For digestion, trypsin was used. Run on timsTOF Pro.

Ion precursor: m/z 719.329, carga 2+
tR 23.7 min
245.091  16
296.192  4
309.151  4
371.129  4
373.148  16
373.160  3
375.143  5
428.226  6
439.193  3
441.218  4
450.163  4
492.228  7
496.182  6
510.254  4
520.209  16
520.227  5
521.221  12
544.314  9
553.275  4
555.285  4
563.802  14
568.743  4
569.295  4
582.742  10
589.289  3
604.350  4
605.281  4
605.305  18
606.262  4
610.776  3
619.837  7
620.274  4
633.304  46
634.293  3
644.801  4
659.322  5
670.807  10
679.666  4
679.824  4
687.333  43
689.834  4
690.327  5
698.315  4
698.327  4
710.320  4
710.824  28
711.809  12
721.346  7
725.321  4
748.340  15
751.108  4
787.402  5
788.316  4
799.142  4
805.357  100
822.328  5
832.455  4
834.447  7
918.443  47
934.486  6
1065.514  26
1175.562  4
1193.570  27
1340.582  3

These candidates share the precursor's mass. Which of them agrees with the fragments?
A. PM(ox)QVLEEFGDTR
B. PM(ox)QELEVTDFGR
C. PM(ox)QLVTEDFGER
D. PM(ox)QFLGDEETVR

D.

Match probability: 0.99
Ion assignments:
b7	805.36
y8	918.44
b5	633.30
precursor-CH4SO++	687.33
precursor-NH3++	710.82
y10	1193.57
y9	1065.51
a5	605.31
b2	245.09
b3	373.15
y6	748.34
y11++	670.81
a4	492.23
b4	520.23
b6	690.33
precursor-H2O++	710.32
b7-NH3	788.32
y10-H2O	1175.56
y11	1340.58